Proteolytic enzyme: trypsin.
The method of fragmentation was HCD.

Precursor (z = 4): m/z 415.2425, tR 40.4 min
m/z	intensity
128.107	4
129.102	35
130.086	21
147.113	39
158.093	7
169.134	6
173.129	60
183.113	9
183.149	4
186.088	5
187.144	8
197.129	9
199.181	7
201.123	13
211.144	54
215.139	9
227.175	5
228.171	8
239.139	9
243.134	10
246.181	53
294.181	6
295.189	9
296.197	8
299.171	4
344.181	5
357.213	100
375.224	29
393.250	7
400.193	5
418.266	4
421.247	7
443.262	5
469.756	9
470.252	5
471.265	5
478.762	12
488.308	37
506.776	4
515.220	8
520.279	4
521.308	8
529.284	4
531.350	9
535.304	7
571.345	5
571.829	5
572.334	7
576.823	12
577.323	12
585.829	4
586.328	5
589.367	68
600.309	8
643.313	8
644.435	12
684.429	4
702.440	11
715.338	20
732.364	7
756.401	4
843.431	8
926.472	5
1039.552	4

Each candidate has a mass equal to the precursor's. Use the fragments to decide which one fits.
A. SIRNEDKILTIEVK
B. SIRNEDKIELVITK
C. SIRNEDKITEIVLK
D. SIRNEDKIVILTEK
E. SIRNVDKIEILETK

Final answer: A, SIRNEDKILTIEVK. Matched ions (b and y): 13 for A, 8 for B, 9 for C, 8 for D and 3 for E.

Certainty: 0.99
What each peak is: 129.102 [y1-H2O]; 130.086 [y1-NH3]; 147.113 [y1]; 173.129 [a2]; 183.113 [b2-H2O]; 187.144 [int. LT-CO]; 197.129 [int. LT-H2O]; 199.181 [int. IL-CO]; 201.123 [b2]; 215.139 [int. LT]; 227.175 [int. IL]; 228.171 [y2-H2O]; 243.134 [int. IE]; 246.181 [y2]; 344.181 [int. TIE]; 357.213 [y3-H2O]; 375.224 [y3]; 400.193 [int. RNE]; 469.756 [b8-H2O^2+]; 470.252 [b8-NH3^2+]; 471.265 [b4]; 478.762 [b8^2+]; 488.308 [y4]; 515.220 [int. RNED]; 535.304 [b9^2+]; 571.345 [y5-H2O]; 572.334 [y5-NH3]; 576.823 [b10-H2O^2+]; 577.323 [b10-H2O^2+ iso1]; 585.829 [b10^2+]; 586.328 [b10^2+ iso1]; 600.309 [b5]; 684.429 [y6-H2O]; 702.440 [y6]; 715.338 [b6]; 843.431 [b7]